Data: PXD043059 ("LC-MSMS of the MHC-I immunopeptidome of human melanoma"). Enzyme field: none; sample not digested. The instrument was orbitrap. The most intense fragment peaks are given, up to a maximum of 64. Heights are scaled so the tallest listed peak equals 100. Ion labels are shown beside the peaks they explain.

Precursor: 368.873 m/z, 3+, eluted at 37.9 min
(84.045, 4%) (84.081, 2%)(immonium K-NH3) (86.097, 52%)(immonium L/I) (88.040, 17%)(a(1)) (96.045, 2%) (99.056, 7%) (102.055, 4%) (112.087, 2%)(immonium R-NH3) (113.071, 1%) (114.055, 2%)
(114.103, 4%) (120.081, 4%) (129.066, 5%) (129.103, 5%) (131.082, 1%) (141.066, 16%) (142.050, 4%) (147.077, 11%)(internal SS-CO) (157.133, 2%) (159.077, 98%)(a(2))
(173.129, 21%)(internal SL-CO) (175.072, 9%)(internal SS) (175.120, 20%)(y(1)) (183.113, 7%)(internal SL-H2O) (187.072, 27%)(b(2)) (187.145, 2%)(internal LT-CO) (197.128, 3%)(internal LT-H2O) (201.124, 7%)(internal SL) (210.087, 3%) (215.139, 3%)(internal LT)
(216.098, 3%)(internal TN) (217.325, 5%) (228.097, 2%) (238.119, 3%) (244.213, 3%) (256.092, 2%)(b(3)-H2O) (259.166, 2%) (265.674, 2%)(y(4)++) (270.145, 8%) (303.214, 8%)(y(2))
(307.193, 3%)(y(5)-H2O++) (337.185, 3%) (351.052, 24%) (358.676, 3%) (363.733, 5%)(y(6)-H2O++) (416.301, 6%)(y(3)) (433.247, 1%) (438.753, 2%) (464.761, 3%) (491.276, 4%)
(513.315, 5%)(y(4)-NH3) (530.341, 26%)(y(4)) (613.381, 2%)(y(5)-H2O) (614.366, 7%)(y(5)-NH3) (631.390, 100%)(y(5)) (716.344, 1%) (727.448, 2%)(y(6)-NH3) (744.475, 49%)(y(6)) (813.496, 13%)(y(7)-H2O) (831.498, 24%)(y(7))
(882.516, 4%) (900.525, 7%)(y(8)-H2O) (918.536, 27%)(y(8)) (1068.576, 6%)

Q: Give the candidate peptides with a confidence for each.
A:
#1 DASSLTNLKR: 0.99